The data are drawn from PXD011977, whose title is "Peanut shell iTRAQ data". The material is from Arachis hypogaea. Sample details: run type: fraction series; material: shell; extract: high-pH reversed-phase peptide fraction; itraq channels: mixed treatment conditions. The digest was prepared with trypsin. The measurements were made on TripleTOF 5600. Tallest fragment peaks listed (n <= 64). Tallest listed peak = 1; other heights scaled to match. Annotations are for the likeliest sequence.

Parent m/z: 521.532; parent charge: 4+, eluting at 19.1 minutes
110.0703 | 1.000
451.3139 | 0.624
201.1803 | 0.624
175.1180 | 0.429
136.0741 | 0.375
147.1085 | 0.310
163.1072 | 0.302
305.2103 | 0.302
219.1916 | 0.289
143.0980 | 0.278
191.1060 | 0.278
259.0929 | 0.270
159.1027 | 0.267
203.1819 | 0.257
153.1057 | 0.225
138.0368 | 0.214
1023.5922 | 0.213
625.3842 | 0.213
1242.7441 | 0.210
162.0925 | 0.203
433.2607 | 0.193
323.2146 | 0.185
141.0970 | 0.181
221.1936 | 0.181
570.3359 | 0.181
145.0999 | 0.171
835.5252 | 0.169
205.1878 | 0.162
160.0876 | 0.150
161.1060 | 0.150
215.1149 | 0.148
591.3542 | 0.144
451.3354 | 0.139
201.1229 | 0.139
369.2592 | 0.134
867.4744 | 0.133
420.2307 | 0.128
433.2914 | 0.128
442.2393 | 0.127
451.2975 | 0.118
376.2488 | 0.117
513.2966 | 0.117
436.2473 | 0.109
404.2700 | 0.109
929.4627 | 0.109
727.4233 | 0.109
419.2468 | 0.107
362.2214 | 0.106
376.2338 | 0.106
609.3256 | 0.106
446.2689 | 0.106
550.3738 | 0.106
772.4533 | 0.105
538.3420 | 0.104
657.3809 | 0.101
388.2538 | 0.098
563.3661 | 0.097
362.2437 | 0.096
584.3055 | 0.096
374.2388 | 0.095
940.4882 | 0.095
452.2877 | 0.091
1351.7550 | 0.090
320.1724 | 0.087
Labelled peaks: {"y_1": 175.1180, "y_5": 625.3842, "y_6": 772.4533, "b_3": 570.3359, "b_6²⁺": 442.2393, "b_7": 940.4882, "immonium H": 110.0703}
Ranked matches:
#1 (+304.21)-GAHQGQGLGNSFLSHIR 90%
Modified residues: an iTRAQ 8-plex tag on the N-terminus; Elemental formula: C83[13C]7H143N30[15N]O26; Intensity explained: 17%; Bond coverage: 6 of 16; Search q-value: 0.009; Neutral mass: 2082.099 Da; Stretches of unproven order: G1-H3, Q4-Q6, L8-S11, L13-I16